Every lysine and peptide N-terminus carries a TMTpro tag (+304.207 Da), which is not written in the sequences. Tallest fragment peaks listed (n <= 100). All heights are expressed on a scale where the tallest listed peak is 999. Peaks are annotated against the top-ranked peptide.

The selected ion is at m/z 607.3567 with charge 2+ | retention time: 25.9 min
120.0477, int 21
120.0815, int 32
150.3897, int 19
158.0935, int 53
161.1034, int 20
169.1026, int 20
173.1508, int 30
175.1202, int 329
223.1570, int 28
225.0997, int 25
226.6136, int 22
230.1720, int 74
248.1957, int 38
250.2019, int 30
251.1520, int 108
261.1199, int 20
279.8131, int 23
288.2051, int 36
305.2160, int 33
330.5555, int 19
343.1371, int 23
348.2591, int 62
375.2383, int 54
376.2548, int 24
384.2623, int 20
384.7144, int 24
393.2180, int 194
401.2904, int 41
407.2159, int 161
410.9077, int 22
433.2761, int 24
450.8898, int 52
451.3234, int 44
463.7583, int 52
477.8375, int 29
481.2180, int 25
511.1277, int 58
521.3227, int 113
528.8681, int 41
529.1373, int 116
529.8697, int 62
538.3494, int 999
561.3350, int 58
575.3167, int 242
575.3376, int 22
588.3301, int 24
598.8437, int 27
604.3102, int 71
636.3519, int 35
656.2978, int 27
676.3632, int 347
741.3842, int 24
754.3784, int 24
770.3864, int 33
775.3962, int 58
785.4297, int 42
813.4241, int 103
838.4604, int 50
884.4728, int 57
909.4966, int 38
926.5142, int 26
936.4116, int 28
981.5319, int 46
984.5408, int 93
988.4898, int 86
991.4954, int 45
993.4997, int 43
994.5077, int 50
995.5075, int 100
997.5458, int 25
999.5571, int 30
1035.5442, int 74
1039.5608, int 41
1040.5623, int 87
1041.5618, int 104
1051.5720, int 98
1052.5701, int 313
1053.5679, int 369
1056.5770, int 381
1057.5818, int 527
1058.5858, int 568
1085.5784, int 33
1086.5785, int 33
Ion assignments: 175.12 = y1 +R | 288.21 = y2 +L | 401.29 = y3 +L | 538.35 = y4 +H | 838.46 = y7 +GQD | 376.25 = b1 +A | 433.28 = b2 +G | 561.34 = b3 +Q | 676.36 = b4 +D | 813.42 = b5 +H | 407.22 = b5^2 | 926.51 = b6 +L | 463.76 = b6^2 | 158.09 = y1-17 | 384.26 = y3-17 | 521.32 = y4-17 | 636.35 = y5-17 | 348.26 = a1 | 785.43 = a5 | 598.84 = prec-17^2 | 305.22 = tag ion
Suggested sequence: AGQDHLLR (very strong)
Modified residues: only the fixed ones; Calculated mass: 1212.6900 Da; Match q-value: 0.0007; Organism: Mus musculus; Measured neutral mass: 1212.699 Da

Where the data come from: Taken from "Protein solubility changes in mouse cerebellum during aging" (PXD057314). The origin of the sample is Mus musculus. Sample details: run type: fraction series; material: cerebellum; fraction: 54. For digestion, trypsin was used. MS instrument: Orbitrap Exploris 480 | fragmentation: HCD.